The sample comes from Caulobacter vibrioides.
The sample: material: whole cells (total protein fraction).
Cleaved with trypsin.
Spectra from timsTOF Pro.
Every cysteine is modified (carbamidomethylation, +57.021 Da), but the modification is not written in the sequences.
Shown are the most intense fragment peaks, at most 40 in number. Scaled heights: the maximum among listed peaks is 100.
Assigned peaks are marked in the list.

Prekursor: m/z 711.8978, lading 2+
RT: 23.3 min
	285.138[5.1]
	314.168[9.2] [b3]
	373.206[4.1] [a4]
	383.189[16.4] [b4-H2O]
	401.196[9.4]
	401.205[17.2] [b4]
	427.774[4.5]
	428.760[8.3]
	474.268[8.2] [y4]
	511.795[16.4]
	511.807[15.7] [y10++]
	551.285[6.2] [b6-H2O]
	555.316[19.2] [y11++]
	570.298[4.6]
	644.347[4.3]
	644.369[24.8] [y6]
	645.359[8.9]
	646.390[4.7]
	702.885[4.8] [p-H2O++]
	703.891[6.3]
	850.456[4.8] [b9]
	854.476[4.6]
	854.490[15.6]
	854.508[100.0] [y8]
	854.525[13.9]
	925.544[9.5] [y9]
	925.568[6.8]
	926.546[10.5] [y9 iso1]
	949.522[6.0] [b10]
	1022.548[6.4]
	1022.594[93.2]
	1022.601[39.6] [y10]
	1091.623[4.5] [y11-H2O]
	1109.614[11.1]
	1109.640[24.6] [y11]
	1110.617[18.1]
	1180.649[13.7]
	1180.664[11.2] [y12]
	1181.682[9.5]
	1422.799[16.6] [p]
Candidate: ELASPAPIAVAIDR
Confidence in the match: confident
Calculated mass: 1421.7878 Da
Explained intensity: 57%
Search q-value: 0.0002
Protein: Amino acid permease (CA606_08005, A0A290MVB8)
Species: Caulobacter vibrioides
Measured neutral mass: 1421.781 Da